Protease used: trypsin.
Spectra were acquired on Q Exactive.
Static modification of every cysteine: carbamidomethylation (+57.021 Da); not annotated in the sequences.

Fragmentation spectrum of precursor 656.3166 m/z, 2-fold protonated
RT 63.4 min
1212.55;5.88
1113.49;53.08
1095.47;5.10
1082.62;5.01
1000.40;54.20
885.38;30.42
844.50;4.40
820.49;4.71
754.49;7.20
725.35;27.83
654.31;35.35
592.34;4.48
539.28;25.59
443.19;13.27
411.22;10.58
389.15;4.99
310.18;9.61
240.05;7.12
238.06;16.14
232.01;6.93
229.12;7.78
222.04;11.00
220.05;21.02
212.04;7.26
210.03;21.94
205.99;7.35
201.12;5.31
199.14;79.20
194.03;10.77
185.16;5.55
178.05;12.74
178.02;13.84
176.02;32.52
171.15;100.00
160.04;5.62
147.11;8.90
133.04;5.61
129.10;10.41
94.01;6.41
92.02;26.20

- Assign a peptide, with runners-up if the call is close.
  * VVLDCAN[+0.9840]GATYK 0.99

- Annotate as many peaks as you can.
  147.11 (y1), 310.18 (y2), 411.22 (y3), 539.28 (y5), 654.31 (y6), 725.35 (y7), 885.38 (y8), 443.19 (y8^2+), 1000.40 (y9), 1113.49 (y10), 1212.55 (y11), 199.14 (b2), 129.10 (y1-H2O), 1095.47 (y10-H2O), 171.15 (a2), 201.12 (int LD-CO), 229.12 (int LD), 389.15 (int LDC), 133.04 (imm C(cam))

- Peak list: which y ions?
  y1, y2, y3, y5, y6, y7, y8, y9, y10 and y11.

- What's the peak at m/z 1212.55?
  The peak at m/z 1212.55 is the ion y11, which here means the last 11 residues (VLDCANGATYK), charge 1+.